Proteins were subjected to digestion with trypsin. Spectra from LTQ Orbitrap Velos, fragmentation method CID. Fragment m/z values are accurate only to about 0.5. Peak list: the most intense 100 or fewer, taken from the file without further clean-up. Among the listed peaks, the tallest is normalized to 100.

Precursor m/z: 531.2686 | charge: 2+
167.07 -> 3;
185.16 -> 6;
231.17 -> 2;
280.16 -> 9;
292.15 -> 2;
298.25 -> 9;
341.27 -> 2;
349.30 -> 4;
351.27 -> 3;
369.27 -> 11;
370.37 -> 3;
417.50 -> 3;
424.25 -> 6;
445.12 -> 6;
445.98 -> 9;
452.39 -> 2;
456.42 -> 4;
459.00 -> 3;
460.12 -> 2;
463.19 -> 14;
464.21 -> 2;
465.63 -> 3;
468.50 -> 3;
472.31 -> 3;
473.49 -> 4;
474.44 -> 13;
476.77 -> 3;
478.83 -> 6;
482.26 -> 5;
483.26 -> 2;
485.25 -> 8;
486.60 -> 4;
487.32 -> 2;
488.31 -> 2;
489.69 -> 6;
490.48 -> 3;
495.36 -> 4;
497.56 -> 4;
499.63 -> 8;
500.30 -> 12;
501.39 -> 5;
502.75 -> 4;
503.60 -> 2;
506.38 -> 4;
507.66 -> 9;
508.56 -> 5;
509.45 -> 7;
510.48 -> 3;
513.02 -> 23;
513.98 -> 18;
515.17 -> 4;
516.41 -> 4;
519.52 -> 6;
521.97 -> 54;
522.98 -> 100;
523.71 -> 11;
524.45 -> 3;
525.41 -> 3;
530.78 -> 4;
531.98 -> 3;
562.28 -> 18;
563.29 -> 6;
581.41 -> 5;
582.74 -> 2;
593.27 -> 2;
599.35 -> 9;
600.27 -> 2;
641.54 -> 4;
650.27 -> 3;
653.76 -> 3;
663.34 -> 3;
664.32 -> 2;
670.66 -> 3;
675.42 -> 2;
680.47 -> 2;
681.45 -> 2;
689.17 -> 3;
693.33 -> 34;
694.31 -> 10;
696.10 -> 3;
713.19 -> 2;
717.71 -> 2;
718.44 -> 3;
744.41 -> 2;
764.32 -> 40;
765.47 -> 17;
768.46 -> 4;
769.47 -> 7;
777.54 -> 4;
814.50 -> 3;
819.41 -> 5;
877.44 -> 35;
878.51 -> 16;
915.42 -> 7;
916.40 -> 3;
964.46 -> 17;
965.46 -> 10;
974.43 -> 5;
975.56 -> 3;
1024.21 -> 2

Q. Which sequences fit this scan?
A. PSLAMVNSDK
Match confidence: almost certain, 99%
Other possibilities: none in contention

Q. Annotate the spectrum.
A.
m/z 167.07: b(2)-H2O
m/z 185.16: b(2)
m/z 280.16: b(3)-H2O
m/z 298.25: b(3)
m/z 341.27: a(4)
m/z 349.30: y(3)
m/z 351.27: b(4)-H2O
m/z 369.27: b(4)
m/z 370.37: b(4) iso1
m/z 463.19: y(4)
m/z 464.21: y(4) iso1
m/z 482.26: b(5)-H2O
m/z 500.30: b(5)
m/z 501.39: b(5) iso1
m/z 521.97: p-H2O++
m/z 562.28: y(5)
m/z 563.29: y(5) iso1
m/z 581.41: b(6)-H2O
m/z 599.35: b(6)
m/z 600.27: b(6) iso1
m/z 693.33: y(6)
m/z 694.31: y(6) iso1
m/z 764.32: y(7)
m/z 765.47: y(7) iso1
m/z 877.44: y(8)
m/z 878.51: y(8) iso1
m/z 915.42: b(9)
m/z 916.40: b(9) iso1
m/z 964.46: y(9)
m/z 965.46: y(9) iso1

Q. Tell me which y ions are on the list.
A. y3, y4, y5, y6, y7, y8 and y9.

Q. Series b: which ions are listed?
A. b2, b3, b4, b5, b6 and b9.